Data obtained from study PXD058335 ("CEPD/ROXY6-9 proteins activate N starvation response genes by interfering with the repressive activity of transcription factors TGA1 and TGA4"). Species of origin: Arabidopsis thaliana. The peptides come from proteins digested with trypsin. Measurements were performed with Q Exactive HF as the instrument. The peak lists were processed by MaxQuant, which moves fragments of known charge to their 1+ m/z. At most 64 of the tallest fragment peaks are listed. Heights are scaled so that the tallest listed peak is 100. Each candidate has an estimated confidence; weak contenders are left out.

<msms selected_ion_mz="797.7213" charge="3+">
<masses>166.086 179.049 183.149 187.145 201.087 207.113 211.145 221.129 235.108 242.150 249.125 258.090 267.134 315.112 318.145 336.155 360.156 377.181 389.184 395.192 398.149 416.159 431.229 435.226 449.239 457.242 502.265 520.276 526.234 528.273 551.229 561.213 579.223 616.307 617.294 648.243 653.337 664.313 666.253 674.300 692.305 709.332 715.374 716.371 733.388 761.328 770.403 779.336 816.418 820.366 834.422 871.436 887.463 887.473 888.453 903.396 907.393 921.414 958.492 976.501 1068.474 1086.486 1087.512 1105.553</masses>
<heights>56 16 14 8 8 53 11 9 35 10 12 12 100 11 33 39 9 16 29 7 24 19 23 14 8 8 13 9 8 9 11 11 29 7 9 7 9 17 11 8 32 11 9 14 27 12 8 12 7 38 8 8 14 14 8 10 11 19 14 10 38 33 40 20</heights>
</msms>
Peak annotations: y1 +F at 166.086, y2 +T at 267.134, y3 +Q at 395.192, y9 at 1086.486, b2 +SF at 235.108, b3 +T at 336.155, b4 +I at 449.239, b5 +A at 520.276, b7 +NV at 733.388, b10 +TAA at 976.501, b11 +E at 1105.553, y2-H2O at 249.125, y3-H2O at 377.181, y9-H2O at 1068.474, b3-H2O at 318.145, b4-H2O at 431.229, b5-H2O at 502.265, b6-H2O at 616.307, b6-NH3 at 617.294, b7-H2O at 715.374, b8-H2O at 816.418, b9-H2O at 887.463, b9-NH3 at 888.453, b10-H2O at 958.492, a2 at 207.113, int AE at 201.087, int LQ at 242.150, int PC[+57.0215] at 258.090, int PC[+57.0215]G at 315.112, int PC[+57.0215]GT at 416.159, int GTYL at 435.226, int PC[+57.0215]GTY at 579.223, int PC[+57.0215]GTYL at 692.305
Suggested sequence: SFTIANVTAAELSPC[+57.0215]GTYLQTF - 99%
Modifications: carbamidomethylation on C15; Formula: C107H163N25O35S; Monoisotopic mass: 2390.1464 Da; Share of listed intensity explained: 64%; Cleavages seen: 11 of 21; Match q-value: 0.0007; Neutral mass: 2390.142 Da; Residues whose order the peaks leave open: S1-F2, N6-V7, T8-A10, L12-S13, P14-L19